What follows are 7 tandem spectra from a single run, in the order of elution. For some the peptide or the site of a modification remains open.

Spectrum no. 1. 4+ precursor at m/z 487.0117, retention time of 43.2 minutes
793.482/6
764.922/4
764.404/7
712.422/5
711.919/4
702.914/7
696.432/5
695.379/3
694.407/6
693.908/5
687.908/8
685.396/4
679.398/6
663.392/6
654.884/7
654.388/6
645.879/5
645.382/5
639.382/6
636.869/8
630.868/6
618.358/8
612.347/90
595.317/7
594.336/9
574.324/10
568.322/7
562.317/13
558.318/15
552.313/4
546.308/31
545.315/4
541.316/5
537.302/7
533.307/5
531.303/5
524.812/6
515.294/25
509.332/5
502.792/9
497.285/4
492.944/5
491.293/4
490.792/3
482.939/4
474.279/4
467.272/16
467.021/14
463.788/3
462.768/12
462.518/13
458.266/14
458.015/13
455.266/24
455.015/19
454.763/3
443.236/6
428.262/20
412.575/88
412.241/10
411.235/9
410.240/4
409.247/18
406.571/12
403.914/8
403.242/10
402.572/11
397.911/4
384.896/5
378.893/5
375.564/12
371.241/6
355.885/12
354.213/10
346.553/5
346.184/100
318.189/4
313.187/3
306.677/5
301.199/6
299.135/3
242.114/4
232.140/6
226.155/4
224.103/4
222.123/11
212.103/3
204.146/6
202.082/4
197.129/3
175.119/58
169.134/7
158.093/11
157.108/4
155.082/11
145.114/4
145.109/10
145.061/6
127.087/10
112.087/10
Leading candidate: (itraq4)-SGGPPPK(itraq4)RST(ph)PSGPVR [more likely than not]; alternatively (itraq4)-SGGPPPK(itraq4)RS(ph)TPSGPVR [less likely]
These differ only in where the modification sits.
Explained peaks, assuming the first:
- 112.087: immonium R-NH3
- 127.087: int GP-CO
- 145.061: int SG
- 145.109: whole tag
- 155.082: int GP
- 157.108: y1-H2O
- 158.093: y1-NH3
- 169.134: int PV-CO
- 175.119: y1
- 197.129: int PV
- 204.146: a1
- 212.103: int GGP
- 224.103: int PSG-H2O
- 232.140: b1
- 242.114: int PSG
- 306.677: y6²⁺
- 318.189: a3
- 346.184: b3
- 354.213: y3-NH3
- 355.885: b8³⁺
- 371.241: y3
- 384.896: b9³⁺
- 411.235: y4-NH3
- 428.262: y4
- 443.236: b4
- 462.518: precursor-H3PO4⁴⁺
- 462.768: precursor-H3PO4⁴⁺+i
- 497.285: y5-H2O
- 515.294: y5
- 524.812: b8-NH3²⁺
- 568.322: b9-NH3²⁺
- 594.336: y6-H2O
- 595.317: y6-NH3
- 612.347: y6
- 618.358: b10-H3PO4²⁺
- 654.388: y11-H3PO4²⁺
- 654.884: y11-H3PO4²⁺+i
- 695.379: y7-H3PO4
- 702.914: y12-H3PO4²⁺

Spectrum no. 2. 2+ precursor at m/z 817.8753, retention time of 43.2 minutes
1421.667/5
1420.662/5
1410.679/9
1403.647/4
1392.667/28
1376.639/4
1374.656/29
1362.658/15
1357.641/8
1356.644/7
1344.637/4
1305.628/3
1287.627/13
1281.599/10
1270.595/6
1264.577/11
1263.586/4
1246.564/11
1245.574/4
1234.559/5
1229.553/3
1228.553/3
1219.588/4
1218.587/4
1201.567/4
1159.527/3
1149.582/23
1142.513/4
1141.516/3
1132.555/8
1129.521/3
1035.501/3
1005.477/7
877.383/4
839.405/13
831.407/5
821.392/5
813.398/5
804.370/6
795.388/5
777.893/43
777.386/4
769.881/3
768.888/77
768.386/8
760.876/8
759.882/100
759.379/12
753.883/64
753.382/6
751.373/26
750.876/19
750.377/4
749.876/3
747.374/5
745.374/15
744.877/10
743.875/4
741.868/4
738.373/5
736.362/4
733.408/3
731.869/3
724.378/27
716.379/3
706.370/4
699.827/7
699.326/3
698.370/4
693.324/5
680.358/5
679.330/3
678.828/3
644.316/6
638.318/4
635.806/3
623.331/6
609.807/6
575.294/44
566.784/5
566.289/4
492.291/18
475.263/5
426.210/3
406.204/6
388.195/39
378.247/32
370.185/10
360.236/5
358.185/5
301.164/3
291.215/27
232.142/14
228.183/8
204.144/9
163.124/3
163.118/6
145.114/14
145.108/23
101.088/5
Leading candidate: (itraq4)-SSS(ph)PGRDTMNSK(itraq4) [almost certain]
Elemental formula: C56[13C]6H108N19[15N]2O26PS | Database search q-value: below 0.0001 | Protein: Ubiquitin carboxyl-terminal hydrolase 2 (Usp2, O88623) | Species: Mus musculus
Explained peaks:
- 145.108: whole tag
- 204.144: a1
- 232.142: b1
- 291.215: y1
- 301.164: b2-H2O
- 360.236: y2-H2O
- 378.247: y2
- 388.195: b3-H3PO4
- 426.210: int PGRD
- 475.263: y3-NH3
- 492.291: y3
- 566.289: y9-H2O²⁺
- 566.784: y9-NH3²⁺
- 575.294: y9²⁺
- 609.807: y10-H3PO4²⁺
- 623.331: y4
- 698.370: b6-H3PO4
- 706.370: y5-H2O
- 724.378: y5
- 768.888: precursor-H3PO4²⁺
- 813.398: b7-H3PO4
- 821.392: y6-H2O
- 839.405: y6
- 1035.501: y8-NH3
- 1132.555: y9-NH3
- 1149.582: y9
- 1159.527: b10-H3PO4
- 1246.564: b11-H3PO4
- 1305.628: y11-H3PO4

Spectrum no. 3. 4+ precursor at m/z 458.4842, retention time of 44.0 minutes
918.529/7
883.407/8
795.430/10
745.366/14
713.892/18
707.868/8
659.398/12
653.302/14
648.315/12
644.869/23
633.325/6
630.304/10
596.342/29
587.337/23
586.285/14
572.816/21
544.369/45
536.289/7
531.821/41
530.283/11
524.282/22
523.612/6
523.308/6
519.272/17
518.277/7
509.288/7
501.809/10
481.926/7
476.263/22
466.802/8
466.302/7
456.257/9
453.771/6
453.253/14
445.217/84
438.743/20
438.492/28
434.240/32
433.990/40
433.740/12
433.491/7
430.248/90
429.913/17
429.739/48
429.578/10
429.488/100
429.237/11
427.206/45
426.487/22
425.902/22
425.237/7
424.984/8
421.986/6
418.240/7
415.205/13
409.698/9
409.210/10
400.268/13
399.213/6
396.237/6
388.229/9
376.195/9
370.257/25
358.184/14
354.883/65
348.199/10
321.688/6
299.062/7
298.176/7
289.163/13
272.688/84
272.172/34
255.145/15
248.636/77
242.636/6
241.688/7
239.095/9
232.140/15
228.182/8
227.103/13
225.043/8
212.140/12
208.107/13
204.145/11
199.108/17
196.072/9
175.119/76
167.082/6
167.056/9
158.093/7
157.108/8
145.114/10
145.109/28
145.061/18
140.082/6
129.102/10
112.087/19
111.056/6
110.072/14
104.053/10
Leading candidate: (itraq4)-SGSS(ph)PEMK(itraq4)DK(itraq4)PR [highly likely]; alternatively (itraq4)-SGS(ph)SPEMK(itraq4)DK(itraq4)PR [less likely]
These differ only in where the modification sits.
Elemental formula: C65[13C]9H128N20[15N]3O26PS | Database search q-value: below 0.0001 | Protein: Serine/arginine repetitive matrix protein 2 (Srrm2, Q8BTI8) | Species: Mus musculus
Explained peaks, assuming the first:
- 104.053: immonium M
- 112.087: immonium R-NH3
- 145.061: int GS
- 145.109: whole tag
- 157.108: y1-H2O
- 158.093: y1-NH3
- 175.119: y1
- 199.108: int PE-CO
- 204.145: a1
- 227.103: int PE
- 232.140: b1
- 255.145: y2-NH3
- 272.172: y2
- 272.688: y3²⁺
- 289.163: b2
- 321.688: y4-NH3²⁺
- 348.199: a3
- 354.883: y6³⁺
- 358.184: b3-H2O
- 370.257: int K(itraq4)P
- 376.195: b3
- 388.229: int K(itraq4)D
- 430.248: y8³⁺
- 433.990: precursor-H3PO4⁴⁺
- 434.240: precursor-H3PO4⁴⁺+i
- 445.217: b4-H3PO4
- 466.302: y5²⁺
- 519.272: int MK(itraq4)D
- 523.308: y6-NH3²⁺
- 531.821: y6²⁺
- 544.369: y3
- 587.337: y7-H2O²⁺
- 596.342: y7²⁺
- 644.869: y8²⁺
- 648.315: int EMK(itraq4)D
- 659.398: y4
- 745.366: int PEMK(itraq4)D

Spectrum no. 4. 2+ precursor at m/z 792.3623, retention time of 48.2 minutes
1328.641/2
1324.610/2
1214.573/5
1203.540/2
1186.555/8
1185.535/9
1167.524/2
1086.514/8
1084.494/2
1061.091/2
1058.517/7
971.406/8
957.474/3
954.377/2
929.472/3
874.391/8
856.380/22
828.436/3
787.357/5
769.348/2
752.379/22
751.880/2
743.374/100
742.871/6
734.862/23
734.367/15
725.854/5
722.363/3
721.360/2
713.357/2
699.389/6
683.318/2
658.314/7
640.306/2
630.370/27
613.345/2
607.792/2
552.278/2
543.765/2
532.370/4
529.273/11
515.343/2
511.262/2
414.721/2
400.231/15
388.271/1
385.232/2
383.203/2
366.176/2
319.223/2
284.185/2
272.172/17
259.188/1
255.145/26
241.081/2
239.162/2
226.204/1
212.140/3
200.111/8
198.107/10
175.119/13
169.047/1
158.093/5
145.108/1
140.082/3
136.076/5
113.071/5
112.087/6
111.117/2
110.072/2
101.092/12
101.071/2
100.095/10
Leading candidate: (itraq4)-RTLDS(ph)EEEQPR [almost certain]
Elemental formula: C58[13C]3H103N19[15N]O27P | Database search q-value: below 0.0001 | Protein: HIRA-interacting protein 3 (Hirip3, Q8BLH7) | Species: Mus musculus
Explained peaks:
- 101.071: immonium Q
- 112.087: immonium R-NH3
- 145.108: whole tag
- 158.093: y1-NH3
- 175.119: y1
- 255.145: y2-NH3
- 272.172: y2
- 383.203: y3-NH3
- 385.232: b2-NH3
- 400.231: y3
- 414.721: b6-H3PO4²⁺
- 511.262: y4-H2O
- 515.343: b3
- 529.273: y4
- 543.765: b8-H3PO4²⁺
- 607.792: b9-H3PO4²⁺
- 613.345: b4-NH3
- 630.370: b4
- 640.306: y5-H2O
- 658.314: y5
- 699.389: b5-H3PO4
- 743.374: precursor-H3PO4²⁺
- 769.348: y6-H2O
- 787.357: y6
- 828.436: b6-H3PO4
- 856.380: y7-H3PO4
- 957.474: b7-H3PO4
- 971.406: y8-H3PO4
- 1084.494: y9-H3PO4
- 1086.514: b8-H3PO4
- 1185.535: y10-H3PO4
- 1214.573: b9-H3PO4

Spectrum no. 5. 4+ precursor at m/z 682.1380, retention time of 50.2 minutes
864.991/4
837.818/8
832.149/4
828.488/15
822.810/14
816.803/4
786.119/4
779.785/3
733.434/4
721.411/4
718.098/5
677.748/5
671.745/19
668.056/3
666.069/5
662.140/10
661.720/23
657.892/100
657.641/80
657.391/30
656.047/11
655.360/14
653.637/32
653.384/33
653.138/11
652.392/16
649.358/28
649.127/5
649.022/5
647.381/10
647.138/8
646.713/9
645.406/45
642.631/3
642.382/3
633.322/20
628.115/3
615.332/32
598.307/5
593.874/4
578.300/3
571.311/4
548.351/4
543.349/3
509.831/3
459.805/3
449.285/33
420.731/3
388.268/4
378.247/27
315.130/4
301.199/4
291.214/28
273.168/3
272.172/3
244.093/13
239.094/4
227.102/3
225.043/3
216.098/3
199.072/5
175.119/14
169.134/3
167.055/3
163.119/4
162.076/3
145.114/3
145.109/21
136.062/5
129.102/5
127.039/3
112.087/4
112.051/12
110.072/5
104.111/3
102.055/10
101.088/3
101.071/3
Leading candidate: (itraq4)-QRADS(ph)RESLK(itraq4)PATK(itraq4)PVASK(itraq4) [more likely than not]; alternatively (itraq4)-QRADSRES(ph)LK(itraq4)PATK(itraq4)PVASK(itraq4) [less likely]
These differ only in where the modification sits.
Protein: Microtubule-associated protein 1B (Map1b, P14873) | Species: Mus musculus
Explained peaks, assuming the first:
- 101.071: immonium Q
- 102.055: immonium E
- 112.087: immonium R-NH3
- 145.109: whole tag
- 273.168: b1
- 291.214: y1
- 378.247: y2
- 420.731: b6-H3PO4²⁺
- 449.285: y3
- 509.831: y7²⁺
- 548.351: y4
- 593.874: y9²⁺
- 598.307: b4-NH3
- 615.332: b4
- 645.406: y5
- 657.641: precursor-H3PO4⁴⁺
- 657.892: precursor-H3PO4⁴⁺+i
- 721.411: b10-H3PO4²⁺

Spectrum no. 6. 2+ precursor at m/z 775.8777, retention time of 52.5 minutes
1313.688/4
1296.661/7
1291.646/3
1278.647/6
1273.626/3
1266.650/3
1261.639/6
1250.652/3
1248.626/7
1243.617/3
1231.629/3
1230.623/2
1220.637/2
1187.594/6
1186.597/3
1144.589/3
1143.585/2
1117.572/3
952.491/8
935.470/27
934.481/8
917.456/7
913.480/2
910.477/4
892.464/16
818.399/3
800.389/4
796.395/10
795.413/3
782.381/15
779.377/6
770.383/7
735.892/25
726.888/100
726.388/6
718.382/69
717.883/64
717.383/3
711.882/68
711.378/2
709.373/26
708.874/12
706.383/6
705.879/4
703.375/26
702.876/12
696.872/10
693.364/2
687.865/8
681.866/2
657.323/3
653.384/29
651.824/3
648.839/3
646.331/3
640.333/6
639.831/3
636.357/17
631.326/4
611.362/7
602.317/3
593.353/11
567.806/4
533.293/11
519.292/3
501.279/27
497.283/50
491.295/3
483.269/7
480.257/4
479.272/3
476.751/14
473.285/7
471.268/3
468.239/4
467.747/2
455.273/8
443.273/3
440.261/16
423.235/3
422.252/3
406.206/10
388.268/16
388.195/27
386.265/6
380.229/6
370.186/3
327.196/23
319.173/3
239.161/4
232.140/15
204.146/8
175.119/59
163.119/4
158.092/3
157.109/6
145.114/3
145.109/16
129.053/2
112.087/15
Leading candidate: (itraq4)-SSS(ph)LPSDRGPPAR [highly likely]; alternatively (itraq4)-SSSLPS(ph)DRGPPAR [less likely]
These differ only in where the modification sits.
Elemental formula: C58[13C]3H104N20[15N]O24P | Protein: DENN domain-containing protein 4C (Dennd4c, A6H8H2) | Species: Mus musculus
Explained peaks, assuming the first:
- 112.087: immonium R-NH3
- 145.109: whole tag
- 157.109: y1-H2O
- 158.092: y1-NH3
- 175.119: y1
- 204.146: a1
- 232.140: b1
- 319.173: b2
- 327.196: y6²⁺
- 388.195: b3-H3PO4
- 422.252: y4-H2O
- 423.235: y4-NH3
- 440.261: y4
- 467.747: y9-H2O²⁺
- 468.239: y9-NH3²⁺
- 476.751: y9²⁺
- 480.257: y5-NH3
- 497.283: y5
- 501.279: b4-H3PO4
- 533.293: y10²⁺
- 567.806: y11-H3PO4²⁺
- 636.357: y6-NH3
- 639.831: b12-H3PO4²⁺
- 653.384: y6
- 726.888: precursor-H3PO4²⁺
- 800.389: b7-H3PO4
- 934.481: y9-H2O
- 935.470: y9-NH3
- 952.491: y9
- 1278.647: b12-H3PO4

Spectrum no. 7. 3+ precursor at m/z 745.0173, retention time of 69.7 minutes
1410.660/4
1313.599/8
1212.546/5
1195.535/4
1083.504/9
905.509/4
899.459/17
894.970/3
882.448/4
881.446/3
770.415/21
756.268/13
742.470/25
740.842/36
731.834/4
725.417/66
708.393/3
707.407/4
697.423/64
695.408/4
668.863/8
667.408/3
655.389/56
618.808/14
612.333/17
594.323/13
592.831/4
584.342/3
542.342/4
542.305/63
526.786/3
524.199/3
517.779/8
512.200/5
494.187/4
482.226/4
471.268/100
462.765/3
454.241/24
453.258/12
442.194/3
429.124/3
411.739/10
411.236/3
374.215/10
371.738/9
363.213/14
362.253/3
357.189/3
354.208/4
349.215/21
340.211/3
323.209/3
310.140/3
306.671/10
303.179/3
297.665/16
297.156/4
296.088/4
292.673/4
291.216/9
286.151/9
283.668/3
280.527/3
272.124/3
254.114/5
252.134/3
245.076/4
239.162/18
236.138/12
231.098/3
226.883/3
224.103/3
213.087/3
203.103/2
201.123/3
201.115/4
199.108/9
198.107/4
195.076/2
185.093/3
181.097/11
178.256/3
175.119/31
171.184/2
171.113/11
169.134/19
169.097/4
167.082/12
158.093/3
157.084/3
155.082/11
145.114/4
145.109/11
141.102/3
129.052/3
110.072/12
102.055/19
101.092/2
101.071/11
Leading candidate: (itraq4)-RHSSLPTES(ph)DEDIAPAQR [more likely than not]; alternatively (itraq4)-RHSSLPT(ph)ESDEDIAPAQR [less likely]
These differ only in where the modification sits.
Protein: AP-3 complex subunit delta-1 (Ap3d1, O54774) | Species: Mus musculus
Explained peaks, assuming the first:
- 101.071: immonium Q
- 102.055: immonium E
- 110.072: immonium H
- 141.102: int AP-CO
- 145.109: whole tag
- 158.093: y1-NH3
- 169.097: int AP
- 171.113: int PT-CO
- 175.119: y1
- 181.097: int PT-H2O
- 199.108: int PT
- 201.123: int SL
- 203.103: int TE-CO
- 213.087: int TE-H2O
- 231.098: int TE
- 236.138: y4²⁺
- 245.076: int DE
- 286.151: y2-NH3
- 297.156: int PAQ
- 297.665: b4-H2O²⁺
- 303.179: y2
- 306.671: b4²⁺
- 354.208: b5-H2O²⁺
- 357.189: y3-NH3
- 363.213: b5²⁺
- 374.215: y3
- 411.739: b6²⁺
- 453.258: b7-H2O²⁺
- 454.241: y4-NH3
- 471.268: y4
- 517.779: b8-H2O²⁺
- 526.786: b8²⁺
- 542.305: y5
- 584.342: a4
- 594.323: b4-H2O
- 612.333: b4
- 618.808: b10-H3PO4²⁺
- 655.389: y6
- 697.423: a5
- 707.407: b5-H2O
- 708.393: b5-NH3
- 725.417: b5
- 740.842: b12-H3PO4²⁺
- 770.415: y7
- 881.446: y8-H2O
- 899.459: y8
- 905.509: b7-H2O
- 1083.504: y10-H3PO4
- 1212.546: y11-H3PO4
- 1313.599: y12-H3PO4
- 1410.660: y13-H3PO4

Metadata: This one is from Mus musculus. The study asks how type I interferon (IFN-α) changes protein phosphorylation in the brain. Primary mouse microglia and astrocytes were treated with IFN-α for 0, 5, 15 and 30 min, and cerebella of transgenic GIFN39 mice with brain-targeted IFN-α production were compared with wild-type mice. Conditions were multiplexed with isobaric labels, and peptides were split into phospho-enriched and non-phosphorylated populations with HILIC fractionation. Experimental condition: material: primary astrocytes; extract: singly phosphorylated peptides; fraction: 2. Proteolysis was carried out with trypsin. Instrument used: Q Exactive.